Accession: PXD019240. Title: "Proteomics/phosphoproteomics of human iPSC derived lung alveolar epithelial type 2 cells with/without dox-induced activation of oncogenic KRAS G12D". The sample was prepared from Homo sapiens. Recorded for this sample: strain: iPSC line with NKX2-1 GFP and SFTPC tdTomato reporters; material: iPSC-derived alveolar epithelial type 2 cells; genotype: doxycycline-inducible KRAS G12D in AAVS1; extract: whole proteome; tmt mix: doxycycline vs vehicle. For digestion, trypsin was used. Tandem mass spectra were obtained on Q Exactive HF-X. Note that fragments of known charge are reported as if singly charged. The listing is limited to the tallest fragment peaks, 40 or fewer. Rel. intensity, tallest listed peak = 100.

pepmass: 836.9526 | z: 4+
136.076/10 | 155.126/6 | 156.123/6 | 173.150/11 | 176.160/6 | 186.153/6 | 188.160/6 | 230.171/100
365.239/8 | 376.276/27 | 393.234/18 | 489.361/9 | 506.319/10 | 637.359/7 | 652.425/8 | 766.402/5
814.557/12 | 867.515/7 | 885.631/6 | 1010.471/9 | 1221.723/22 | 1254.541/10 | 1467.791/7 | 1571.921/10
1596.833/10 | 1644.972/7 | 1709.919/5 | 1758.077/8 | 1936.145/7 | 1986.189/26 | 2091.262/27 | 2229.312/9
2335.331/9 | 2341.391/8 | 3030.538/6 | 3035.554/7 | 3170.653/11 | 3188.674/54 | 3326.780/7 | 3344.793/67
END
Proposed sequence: (tmt)-YLMEEDEDAYK(tmt)K(tmt)QFSQYIK(tmt)
Posterior probability: 99%
Competing matches: nothing close
Monoisotopic mass: 3343.7822 Da | Cleavages seen: 10 of 18 | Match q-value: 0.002 | Protein: Large ribosomal subunit protein uL18 (RPL5, P46777) | Position in protein: 210-228 | Measured neutral mass: 3343.781 Da
Peak identities: imm Y 136.076, whole tag 230.171, a1 365.239, y1 376.276, b1 393.234, y2 489.361, b2 506.319, b3 637.359, y3 652.425, b4 766.402, y5 867.515, b6 1010.471, b8 1254.541, y18-H2O++ 1467.791, y11 2091.262, y13 2335.331, p 3344.793